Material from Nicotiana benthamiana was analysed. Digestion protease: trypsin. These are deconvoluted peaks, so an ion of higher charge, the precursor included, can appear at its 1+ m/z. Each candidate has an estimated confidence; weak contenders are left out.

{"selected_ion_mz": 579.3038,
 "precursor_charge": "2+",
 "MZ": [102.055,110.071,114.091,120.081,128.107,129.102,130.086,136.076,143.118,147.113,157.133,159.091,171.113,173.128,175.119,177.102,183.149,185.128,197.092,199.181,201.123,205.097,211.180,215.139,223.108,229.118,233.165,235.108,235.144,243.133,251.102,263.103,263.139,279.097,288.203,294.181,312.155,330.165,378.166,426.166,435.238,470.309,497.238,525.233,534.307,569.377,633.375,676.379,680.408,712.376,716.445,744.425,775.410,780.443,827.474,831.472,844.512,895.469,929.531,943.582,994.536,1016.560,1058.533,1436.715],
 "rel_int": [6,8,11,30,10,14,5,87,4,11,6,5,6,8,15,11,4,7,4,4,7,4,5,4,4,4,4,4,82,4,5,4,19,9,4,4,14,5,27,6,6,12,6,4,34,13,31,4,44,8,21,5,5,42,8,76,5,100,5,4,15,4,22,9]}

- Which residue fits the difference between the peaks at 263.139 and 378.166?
  Between the peaks lies a gap of 115.027, matching aspartate (D), for which the residue mass is 115.027.

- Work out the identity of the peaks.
  imm F 120.081
imm Y 136.076
y1 175.119
internal-DF-CO 235.108
a2 235.144
internal-YD-CO 251.102
internal-DF 263.103
b2 263.139
internal-YD 279.097
y2 288.203
b3 378.166
internal-YDF 426.166
y3 435.238
y4-CH4SO 470.309
a4 497.238
b4 525.233
y4 534.307
y5-CH4SO 569.377
y5 633.375
y6-CH4SO 716.445
y6 780.443
y7-CH4SO 831.472
y7 895.469
y8-CH4SO 994.536
y8 1058.533

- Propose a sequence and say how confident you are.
  VYDFVVM[Oxidation]LR
How sure: 0.99